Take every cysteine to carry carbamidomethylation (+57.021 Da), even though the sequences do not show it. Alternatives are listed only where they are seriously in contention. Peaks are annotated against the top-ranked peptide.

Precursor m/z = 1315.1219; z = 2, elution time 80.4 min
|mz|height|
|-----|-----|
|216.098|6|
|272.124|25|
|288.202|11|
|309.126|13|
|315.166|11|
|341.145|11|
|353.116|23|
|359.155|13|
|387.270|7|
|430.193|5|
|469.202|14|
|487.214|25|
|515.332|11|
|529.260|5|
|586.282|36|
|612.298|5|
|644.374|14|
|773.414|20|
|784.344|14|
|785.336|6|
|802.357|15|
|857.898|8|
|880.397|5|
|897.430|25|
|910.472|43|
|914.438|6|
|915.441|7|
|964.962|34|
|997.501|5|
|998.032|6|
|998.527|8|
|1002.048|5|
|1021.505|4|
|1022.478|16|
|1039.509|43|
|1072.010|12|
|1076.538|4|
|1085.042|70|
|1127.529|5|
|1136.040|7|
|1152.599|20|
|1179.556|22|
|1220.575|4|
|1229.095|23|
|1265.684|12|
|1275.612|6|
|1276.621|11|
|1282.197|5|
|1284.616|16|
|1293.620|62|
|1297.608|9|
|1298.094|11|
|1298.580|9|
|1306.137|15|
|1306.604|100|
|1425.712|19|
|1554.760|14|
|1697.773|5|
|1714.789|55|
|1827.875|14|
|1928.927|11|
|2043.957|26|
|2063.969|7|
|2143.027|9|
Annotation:
y2 +LR 288.202
y3 +V 387.270
y4 +Q 515.332
y5 +E 644.374
y6 +E 773.414
y7 +H 910.472
y8 +E 1039.509
y9 +L 1152.599
y10 +L 1265.684
y11 +C 1425.712
y12 +E 1554.760
y13 +C 1714.789
y13(2+) 857.898
y14 +I 1827.875
y14(2+) 914.438
y15 +T 1928.927
y15(2+) 964.962
y16 +D 2043.957
y16(2+) 1022.478
y17 +V 2143.027
y17(2+) 1072.010
y18(2+) +Q 1136.040
y19(2+) +S 1179.556
y20(2+) +V 1229.095
b2 +(carb)-EV 272.124
b3 +S 359.155
b4 +Q 487.214
b5 +V 586.282
b7 +DT 802.357
b8 +I 915.441
y8-18 1021.505
y13-17 1697.773
y18-17(2+) 1127.529
y20-17(2+) 1220.575
b3-18 341.145
b4-18 469.202
b7-18 784.344
b7-17 785.336
b8-18 897.430
parent-17(2+) 1306.604
int SQ 216.098
int VSQ 315.166
int SQVD 430.193
Potential peptides:
1. (carb)-EVSQVDTICECLLEHEEQVLR: 0.99
Error: +5.0 ppm
Matched intensity: 72%
Backbone bonds with an ion: 19 of 20
From protein: Nuclear pore complex protein Nup133 (NUP133, Q8WUM0)

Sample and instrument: The biological source of the sample is Homo sapiens. The sample: strain: BT-474; material: cultured breast cancer cells; extract: full proteome, hydrophilic strong anion exchange fractionation; fraction: 23. Cleaved with trypsin. Fragmentation was carried out by HCD.